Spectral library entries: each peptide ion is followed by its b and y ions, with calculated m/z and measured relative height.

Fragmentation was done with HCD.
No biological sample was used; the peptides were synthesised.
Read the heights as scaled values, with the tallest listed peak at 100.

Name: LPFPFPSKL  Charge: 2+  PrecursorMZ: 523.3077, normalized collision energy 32
132.102; 7.0 (y1)
211.144; 41.0 (b2)
260.197; 12.0 (y2)
344.705; 23.0 (y6++)
347.229; 3.0 (y3)
358.213; 15.0 (b3)
418.239; 11.0 (y7++)
444.282; 74.0 (y4)
455.265; 3.0 (b4)
466.766; 26.0 (y8++)
591.350; 16.0 (y5)
602.334; 8.0 (b5)
688.403; 100.0 (y6)
786.419; 5.0 (b7)
835.471; 37.0 (y7)
914.513; 3.0 (b8)
932.524; 16.0 (y8)

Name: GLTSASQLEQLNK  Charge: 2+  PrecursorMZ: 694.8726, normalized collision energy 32
147.113; 16.0 (y1)
171.113; 48.0 (b2)
261.156; 35.0 (y2)
272.160; 23.0 (b3)
359.193; 2.0 (b4)
374.240; 24.0 (y3)
430.230; 5.0 (b5)
480.261; 2.0 (y8++)
502.298; 30.0 (y4)
631.341; 41.0 (y5)
666.362; 2.0 (y12++)
744.425; 45.0 (y6)
758.404; 2.0 (b8)
872.484; 25.0 (y7)
959.516; 100.0 (y8)
1030.553; 52.0 (y9)
1117.585; 55.0 (y10)
1218.632; 31.0 (y11)

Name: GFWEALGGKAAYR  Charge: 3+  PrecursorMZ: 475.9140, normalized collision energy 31
175.119; 7.0 (y1)
205.097; 17.0 (b2)
304.679; 2.0 (y5++)
333.190; 3.0 (y6++)
338.182; 3.0 (y2)
361.701; 21.0 (y7++)
391.176; 3.0 (b3)
409.219; 8.0 (y3)
418.243; 30.0 (y8++)
453.761; 66.0 (y9++)
480.257; 24.0 (y4)
518.283; 84.0 (y10++)
608.352; 4.0 (y5)
611.322; 100.0 (y11++)
665.373; 10.0 (y6)
722.394; 50.0 (y7)
835.478; 16.0 (y8)
906.516; 24.0 (y9)
1035.558; 6.0 (y10)

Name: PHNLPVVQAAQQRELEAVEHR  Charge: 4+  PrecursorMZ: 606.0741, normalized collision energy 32
175.119; 18.0 (y1)
231.627; 2.0 (b4++)
235.119; 23.0 (b2)
270.648; 2.0 (y4++)
280.153; 26.0 (b5++)
306.167; 3.0 (y5++)
312.178; 26.0 (y2)
329.687; 8.0 (b6++)
349.162; 13.0 (b3)
379.221; 11.0 (b7++)
441.220; 10.0 (y3)
443.251; 13.0 (b8++)
462.246; 53.0 (b4)
478.769; 7.0 (b9++)
491.751; 2.0 (y8++)
512.934; 2.0 (y13+++)
514.288; 1.0 (b10++)
540.289; 7.0 (y4)
559.299; 9.0 (b5)
561.309; 4.0 (b15+++)
569.802; 4.0 (y9++)
588.643; 2.0 (y15+++)
611.326; 17.0 (y5)
633.831; 10.0 (y10++)
642.346; 2.0 (b12++)
654.017; 3.0 (y17+++)
658.367; 70.0 (b6)
697.860; 26.0 (y11++)
733.379; 71.0 (y12++)
740.369; 9.0 (y6)
757.436; 19.0 (b7)
768.898; 100.0 (y13++)
784.918; 3.0 (b14++)
832.927; 92.0 (y14++)
841.460; 2.0 (b15++)
853.453; 4.0 (y7)
882.461; 27.0 (y15++)
885.494; 3.0 (b8)
905.982; 3.0 (b16++)
931.995; 4.0 (y16++)
941.500; 4.0 (b17++)
956.531; 2.0 (b9)
980.522; 5.0 (y17++)
982.495; 16.0 (y8)
1027.568; 1.0 (b10)

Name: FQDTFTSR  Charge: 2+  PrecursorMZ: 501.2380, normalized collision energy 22
175.119; 8.0 (y1)
262.151; 2.0 (y2)
276.134; 44.0 (b2)
363.199; 6.0 (y3)
391.161; 9.0 (b3)
427.704; 9.0 (y7++)
510.267; 9.0 (y4)
611.315; 16.0 (y5)
726.342; 100.0 (y6)
854.400; 7.0 (y7)

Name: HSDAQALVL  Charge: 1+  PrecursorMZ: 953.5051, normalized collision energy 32
225.098; 31.0 (b2)
340.125; 34.0 (b3)
411.162; 36.0 (b4)
539.221; 46.0 (b5)
610.258; 92.0 (b6)
723.342; 100.0 (b7)
822.410; 42.0 (b8)

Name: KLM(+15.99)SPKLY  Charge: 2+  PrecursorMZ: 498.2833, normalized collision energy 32
182.081; 73.1 (y1)
242.186; 15.4 (b2)
295.165; 65.4 (y2)
351.204; 15.4 (b6++)
389.222; 25.0 (b3)
407.746; 69.2 (b7++)
476.254; 34.6 (b4)
520.313; 42.3 (y4)
573.307; 38.5 (b5)
607.345; 17.3 (y5)
701.401; 100.0 (b6)
754.380; 34.6 (y6)
814.486; 13.5 (b7)
867.464; 28.8 (y7)

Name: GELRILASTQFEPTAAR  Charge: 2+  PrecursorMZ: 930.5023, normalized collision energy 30
175.119; 13.0 (y1)
187.071; 1.0 (b2)
246.156; 2.0 (y2)
317.193; 1.0 (y3)
456.257; 7.0 (b4)
515.294; 30.0 (y5)
569.341; 1.0 (b5)
644.336; 2.0 (y6)
682.425; 2.0 (b6)
753.462; 2.0 (b7)
772.409; 2.0 (b14++)
791.405; 2.0 (y7)
837.470; 100.0 (y15++)
840.494; 1.0 (b8)
901.992; 1.0 (y16++)
919.463; 2.0 (y8)
941.541; 1.0 (b9)
1020.511; 2.0 (y9)
1069.600; 2.0 (b10)
1107.543; 6.0 (y10)
1178.580; 8.0 (y11)
1216.668; 2.0 (b11)
1291.664; 7.0 (y12)
1345.711; 17.0 (b12)
1404.748; 5.0 (y13)
1543.812; 1.0 (b14)

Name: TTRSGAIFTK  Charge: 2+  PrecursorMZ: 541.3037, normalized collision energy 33
147.113; 46.0 (y1)
203.103; 2.0 (b2)
248.160; 53.0 (y2)
287.651; 2.0 (b6++)
344.193; 3.0 (b7++)
359.204; 6.0 (b3)
395.229; 20.0 (y3)
417.727; 1.0 (b8++)
446.236; 1.0 (b4)
468.251; 4.0 (b9++)
490.780; 2.0 (y9++)
503.257; 2.0 (b5)
508.313; 2.0 (y4)
574.294; 43.0 (b6)
636.372; 1.0 (y6)
687.378; 100.0 (b7)
723.404; 4.0 (y7)
834.447; 63.0 (b8)
935.495; 19.0 (b9)

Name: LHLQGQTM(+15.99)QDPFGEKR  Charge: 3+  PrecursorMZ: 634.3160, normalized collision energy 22
175.119; 6.5 (y1)
251.150; 77.4 (b2)
303.214; 12.9 (y2)
364.234; 22.6 (b3)
367.203; 96.8 (y6++)
489.278; 6.5 (y4)
492.293; 9.7 (b4)
562.264; 3.2 (y9++)
584.774; 12.9 (b10++)
612.788; 6.5 (y10++)
677.373; 6.5 (b6)
705.328; 16.1 (y12++)
733.399; 32.3 (y6)
769.357; 29.0 (y13++)
799.867; 3.2 (b14++)
825.899; 100.0 (y14++)
848.426; 6.5 (y7)
976.485; 3.2 (y8)
1168.542; 19.4 (b10)

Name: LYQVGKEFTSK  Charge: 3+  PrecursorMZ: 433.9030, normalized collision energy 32
147.113; 71.8 (y1)
234.145; 48.7 (y2)
277.155; 15.4 (b2)
335.193; 30.8 (y3)
370.203; 2.6 (y6++)
398.714; 17.9 (y7++)
405.213; 15.4 (b3)
448.248; 20.5 (y8++)
482.261; 38.5 (y4)
483.258; 7.7 (b8++)
512.277; 15.4 (y9++)
561.303; 10.3 (b5)
577.298; 5.1 (b10++)
593.809; 20.5 (y10++)
611.304; 46.1 (y5)
739.398; 10.3 (y6)
796.420; 100.0 (y7)
895.488; 64.1 (y8)